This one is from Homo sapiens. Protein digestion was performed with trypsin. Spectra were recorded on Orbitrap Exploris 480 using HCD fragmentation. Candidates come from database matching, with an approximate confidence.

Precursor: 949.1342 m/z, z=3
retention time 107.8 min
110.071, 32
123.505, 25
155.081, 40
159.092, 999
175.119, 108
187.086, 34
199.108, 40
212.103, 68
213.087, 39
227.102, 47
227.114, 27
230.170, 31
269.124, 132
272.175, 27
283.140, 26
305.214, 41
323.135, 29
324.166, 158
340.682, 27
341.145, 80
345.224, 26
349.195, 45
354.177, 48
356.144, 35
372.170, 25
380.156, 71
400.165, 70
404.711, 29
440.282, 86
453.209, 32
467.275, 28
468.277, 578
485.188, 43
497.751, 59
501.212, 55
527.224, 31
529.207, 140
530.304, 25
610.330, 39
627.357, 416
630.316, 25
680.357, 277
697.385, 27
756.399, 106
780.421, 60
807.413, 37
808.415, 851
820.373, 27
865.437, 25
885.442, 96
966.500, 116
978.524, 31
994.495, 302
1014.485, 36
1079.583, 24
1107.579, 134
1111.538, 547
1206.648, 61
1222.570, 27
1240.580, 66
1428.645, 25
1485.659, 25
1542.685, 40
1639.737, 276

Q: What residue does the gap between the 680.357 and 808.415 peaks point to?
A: The gap is 128.058, which matches glutamine (Q), residue mass 128.059.

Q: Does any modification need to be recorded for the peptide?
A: Yes, a TMTpro tag on the N-terminus.

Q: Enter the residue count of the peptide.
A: A total of 24 residues.

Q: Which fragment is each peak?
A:
internal-PG 155.08
immonium W 159.09
y_1 175.12
internal-EP-CO 199.11
internal-PGG 212.10
internal-PD 213.09
internal-EP 227.10
internal-PGGG 269.12
internal-PGGA 283.14
whole tag 305.21
internal-PDQ 341.15
y_3 345.22
internal-PGGAA 354.18
internal-EPE 356.14
internal-PGGGM 400.17
a_1 440.28
b_1 468.28
internal-EPEE 485.19
internal-PDQW 527.22
internal-PGGGME 529.21
y_6 530.30
y_7-NH3 610.33
y_7 627.36
b_3 680.36
y_8 756.40
a_4 780.42
b_4 808.42
y_17²⁺ 820.37
y_9 885.44
a_5 966.50
b_5 994.50
y_10 1014.49
a_6 1079.58
b_6 1107.58
y_11 1111.54
b_7 1206.65
y_12-H2O 1222.57
y_12 1240.58
y_14 1428.65
y_15 1485.66
y_16 1542.69
y_17 1639.74

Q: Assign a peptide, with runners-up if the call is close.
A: [TMTpro]-YPDQWIVPGGGMEPEEEPGGAAVR (prob. 0.99)

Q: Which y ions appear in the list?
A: y1, y3, y6, y7, y8, y9, y10, y11, y12, y14, y15, y16 and y17.

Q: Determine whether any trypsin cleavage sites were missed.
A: There are none.